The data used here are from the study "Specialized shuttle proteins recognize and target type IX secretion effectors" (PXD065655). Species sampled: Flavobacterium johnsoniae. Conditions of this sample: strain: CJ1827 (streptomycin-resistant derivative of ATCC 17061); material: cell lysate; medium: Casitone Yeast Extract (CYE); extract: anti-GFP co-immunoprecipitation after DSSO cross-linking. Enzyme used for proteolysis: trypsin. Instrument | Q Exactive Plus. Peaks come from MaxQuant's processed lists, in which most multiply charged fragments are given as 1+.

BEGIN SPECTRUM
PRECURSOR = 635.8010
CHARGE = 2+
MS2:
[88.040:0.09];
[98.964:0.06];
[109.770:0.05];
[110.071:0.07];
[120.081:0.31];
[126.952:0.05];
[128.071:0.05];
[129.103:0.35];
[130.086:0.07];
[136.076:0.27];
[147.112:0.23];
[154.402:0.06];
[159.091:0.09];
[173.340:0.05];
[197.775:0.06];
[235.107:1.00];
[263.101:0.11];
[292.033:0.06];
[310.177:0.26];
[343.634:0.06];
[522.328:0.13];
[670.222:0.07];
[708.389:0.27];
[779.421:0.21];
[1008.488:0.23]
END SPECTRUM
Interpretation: DFNDAGELVYK [0.99]
Calculated monoisotopic mass: 1269.5877 Da | Precursor error: -0.2 ppm | Matched intensity: 83% | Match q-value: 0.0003 | Protein: DNA-directed RNA polymerase subunit beta' (rpoC, A5FIJ4)
Assigned peaks:
mz,ion
235.107,a2
129.103,y1-H2O
120.081,immonium F
136.076,immonium Y
708.389,y6
310.177,y2
1008.488,y9
147.112,y1
779.421,y7
522.328,y4
263.101,b2
88.040,a1
130.086,y1-NH3